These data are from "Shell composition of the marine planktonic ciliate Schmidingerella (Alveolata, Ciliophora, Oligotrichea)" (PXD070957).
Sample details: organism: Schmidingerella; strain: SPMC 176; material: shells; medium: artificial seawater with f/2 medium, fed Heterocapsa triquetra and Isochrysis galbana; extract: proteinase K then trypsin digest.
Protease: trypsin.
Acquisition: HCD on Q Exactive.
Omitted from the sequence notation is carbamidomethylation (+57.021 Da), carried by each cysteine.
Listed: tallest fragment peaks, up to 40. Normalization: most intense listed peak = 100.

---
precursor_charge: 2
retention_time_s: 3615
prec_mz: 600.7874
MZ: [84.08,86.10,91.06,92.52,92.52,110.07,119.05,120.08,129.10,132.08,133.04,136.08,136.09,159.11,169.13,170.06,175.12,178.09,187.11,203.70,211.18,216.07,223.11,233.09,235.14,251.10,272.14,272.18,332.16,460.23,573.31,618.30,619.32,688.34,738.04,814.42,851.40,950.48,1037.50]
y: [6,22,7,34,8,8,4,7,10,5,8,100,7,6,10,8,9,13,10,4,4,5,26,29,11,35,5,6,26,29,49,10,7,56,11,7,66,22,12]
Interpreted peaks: 86.10 is immonium L/I; 136.08 is immonium Y; 159.11 is internal SV-CO; 175.12 is y1; 187.11 is internal SV; 223.11 is a2; 233.09 is b2-H2O; 251.10 is b2; 272.14 is y2-NH3; 332.16 is b3-H2O; 460.23 is y4; 573.31 is y5; 688.34 is y6; 851.40 is y7; 950.48 is y8; 1037.50 is y9
Proposed sequence: YSVYDLGNNR
Match confidence: near certain
Other possibilities: none
PTMs: none; Precursor mass error: +2.6 ppm; Share of listed intensity explained: 72%; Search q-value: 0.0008; Peptide ends: one end was not made by the enzyme; Residues whose order the peaks leave open: G7-N9